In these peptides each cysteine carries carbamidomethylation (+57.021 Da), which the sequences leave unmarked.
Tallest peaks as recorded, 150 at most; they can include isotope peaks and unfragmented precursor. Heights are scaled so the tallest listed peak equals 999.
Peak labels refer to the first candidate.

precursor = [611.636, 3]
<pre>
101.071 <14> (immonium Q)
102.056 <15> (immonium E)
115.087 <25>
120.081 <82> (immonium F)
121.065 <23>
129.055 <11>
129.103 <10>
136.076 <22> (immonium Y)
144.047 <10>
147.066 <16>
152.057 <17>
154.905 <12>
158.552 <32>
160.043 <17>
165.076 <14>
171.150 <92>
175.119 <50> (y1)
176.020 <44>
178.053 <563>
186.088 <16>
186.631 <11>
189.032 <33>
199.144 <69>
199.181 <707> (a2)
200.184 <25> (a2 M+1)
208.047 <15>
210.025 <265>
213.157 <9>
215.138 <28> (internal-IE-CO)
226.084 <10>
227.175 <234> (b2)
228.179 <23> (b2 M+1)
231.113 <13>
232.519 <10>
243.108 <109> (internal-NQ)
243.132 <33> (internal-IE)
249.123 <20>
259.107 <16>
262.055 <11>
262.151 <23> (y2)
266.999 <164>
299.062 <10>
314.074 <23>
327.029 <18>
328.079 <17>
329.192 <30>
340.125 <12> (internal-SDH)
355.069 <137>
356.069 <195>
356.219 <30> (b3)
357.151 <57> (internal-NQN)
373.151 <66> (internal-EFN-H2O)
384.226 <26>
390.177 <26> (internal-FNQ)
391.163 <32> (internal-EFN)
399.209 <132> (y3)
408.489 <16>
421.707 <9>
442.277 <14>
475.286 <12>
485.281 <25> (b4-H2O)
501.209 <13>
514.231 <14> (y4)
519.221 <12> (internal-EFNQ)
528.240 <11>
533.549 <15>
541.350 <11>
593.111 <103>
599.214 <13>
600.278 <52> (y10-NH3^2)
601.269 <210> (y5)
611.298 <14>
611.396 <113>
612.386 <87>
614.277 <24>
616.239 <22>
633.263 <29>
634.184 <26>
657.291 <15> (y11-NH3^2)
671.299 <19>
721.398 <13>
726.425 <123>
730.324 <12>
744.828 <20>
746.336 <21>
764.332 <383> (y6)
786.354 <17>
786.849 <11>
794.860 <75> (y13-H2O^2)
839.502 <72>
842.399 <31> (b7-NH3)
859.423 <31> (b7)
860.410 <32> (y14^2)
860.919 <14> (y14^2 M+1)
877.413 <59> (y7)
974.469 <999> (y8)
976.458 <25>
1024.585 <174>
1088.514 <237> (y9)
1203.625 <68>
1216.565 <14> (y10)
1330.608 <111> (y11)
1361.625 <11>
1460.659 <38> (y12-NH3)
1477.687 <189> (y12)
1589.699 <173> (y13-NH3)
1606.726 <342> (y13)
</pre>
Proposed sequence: IIEFNQNPLYSDHSR
P(correct): 0.99
Calculated monoisotopic mass: 1831.8853 Da | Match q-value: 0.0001 | Protein match: Soluble pyridine nucleotide transhydrogenase (sthA, Q8X727) | Location: 63-77

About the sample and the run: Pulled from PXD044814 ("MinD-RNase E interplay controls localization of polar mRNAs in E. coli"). Organism of origin: Escherichia coli. Recorded for this sample: strain: chi1488 (minicell-producing); material: minicells (cell poles); extract: anti-GFP pull-down of MS2-GFP-bound RNA, on-bead tryptic digest. Proteolytic enzyme: trypsin. Instrument | Q Exactive Plus. Peaks come from MaxQuant's processed lists, in which most multiply charged fragments are given as 1+.